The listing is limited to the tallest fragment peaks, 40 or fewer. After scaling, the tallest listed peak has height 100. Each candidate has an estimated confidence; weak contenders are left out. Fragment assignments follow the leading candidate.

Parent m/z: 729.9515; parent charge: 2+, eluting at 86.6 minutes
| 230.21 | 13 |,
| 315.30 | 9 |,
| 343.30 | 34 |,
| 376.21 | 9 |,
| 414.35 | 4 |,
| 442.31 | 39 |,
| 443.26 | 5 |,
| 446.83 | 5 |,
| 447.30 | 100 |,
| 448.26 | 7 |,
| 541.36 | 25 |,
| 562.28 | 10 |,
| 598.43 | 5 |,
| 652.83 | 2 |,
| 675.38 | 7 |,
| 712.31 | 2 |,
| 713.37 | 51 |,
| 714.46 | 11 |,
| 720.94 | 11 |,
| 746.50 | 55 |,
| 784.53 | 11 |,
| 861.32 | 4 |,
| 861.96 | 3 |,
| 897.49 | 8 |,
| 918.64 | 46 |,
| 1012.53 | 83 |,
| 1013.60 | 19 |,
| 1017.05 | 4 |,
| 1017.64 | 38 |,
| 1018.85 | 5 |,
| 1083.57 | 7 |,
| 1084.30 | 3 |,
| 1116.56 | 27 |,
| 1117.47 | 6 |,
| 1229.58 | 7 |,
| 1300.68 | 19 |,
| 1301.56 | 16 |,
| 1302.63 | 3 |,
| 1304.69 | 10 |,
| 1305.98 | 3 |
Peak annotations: 376.21 (y1), 447.30 (y2), 562.28 (y3), 918.64 (y6), 1017.64 (y7), 1116.56 (y8), 343.30 (b1), 442.31 (b2), 541.36 (b3), 897.49 (b6), 1012.53 (b7), 1083.57 (b8), 315.30 (a1), 414.35 (a2), 720.94 (prec-H2O²⁺), 443.26 (b2 13C), 448.26 (y2 13C), 1013.60 (b7 13C), 1117.47 (y8 13C)
Ranking:
1. [TMT6plex]-LVVEINDAK[TMT6plex] (60%)
2. [TMT6plex]-LVVEIDNAK[TMT6plex] (15%)
3. anything else (25%)
The peaks leave doubt about the order of one residue pair.
Neutral mass: 1457.888 Da

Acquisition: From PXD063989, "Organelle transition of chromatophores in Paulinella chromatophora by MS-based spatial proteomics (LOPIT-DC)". Species sampled: Paulinella chromatophora. Sample details: material: cells; channels: 10 differential centrifugation fractions plus whole cell lysate. Protease for the digest: trypsin. Setup: Orbitrap Fusion Lumos, CID. Expect fragment mass errors of up to 0.5 m/z.